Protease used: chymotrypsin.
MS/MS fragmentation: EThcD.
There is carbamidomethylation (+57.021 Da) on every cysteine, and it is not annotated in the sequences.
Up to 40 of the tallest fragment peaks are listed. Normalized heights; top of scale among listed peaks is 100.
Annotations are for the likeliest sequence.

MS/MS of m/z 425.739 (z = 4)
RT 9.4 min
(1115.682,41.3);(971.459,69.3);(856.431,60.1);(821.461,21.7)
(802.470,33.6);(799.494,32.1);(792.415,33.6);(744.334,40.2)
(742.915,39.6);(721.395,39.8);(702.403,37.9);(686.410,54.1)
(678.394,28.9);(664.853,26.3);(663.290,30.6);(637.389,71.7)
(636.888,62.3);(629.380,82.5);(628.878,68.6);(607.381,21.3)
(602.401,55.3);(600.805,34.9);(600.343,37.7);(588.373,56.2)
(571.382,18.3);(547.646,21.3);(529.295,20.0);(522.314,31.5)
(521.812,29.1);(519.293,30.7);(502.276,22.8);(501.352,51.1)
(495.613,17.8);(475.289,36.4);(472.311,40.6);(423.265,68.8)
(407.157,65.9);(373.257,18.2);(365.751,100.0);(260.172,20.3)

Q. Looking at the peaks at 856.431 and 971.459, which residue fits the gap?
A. The step is 115.028; aspartate (D) has residue mass 115.027 and matches it.

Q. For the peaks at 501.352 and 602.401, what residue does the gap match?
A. Measured gap 101.049 versus residue mass 101.048: a match to threonine (T).

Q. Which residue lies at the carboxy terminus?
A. L/I, leucine or isoleucine.

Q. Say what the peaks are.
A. 502.276 z4, 856.431 z7, 971.459 z8, 600.805 z10++, 664.853 z11++, 721.395 z12++, 260.172 c2, 373.257 c3, 501.352 c4, 602.401 c5, 365.751 c6++, 423.265 c7++, 600.343 c10++, 678.394 c11++, 742.915 c12++, 495.613 c12+++

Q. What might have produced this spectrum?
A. {"NKLKTKDEPQRETL": "99%"}

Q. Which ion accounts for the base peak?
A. At m/z 365.751 the ion is c6++, which denotes the first 6 residues (NKLKTK), charge 2+.

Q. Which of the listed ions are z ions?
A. z4, z7, z8, z10, z11 and z12.

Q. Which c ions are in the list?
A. c2, c3, c4, c5, c6, c7, c10, c11 and c12.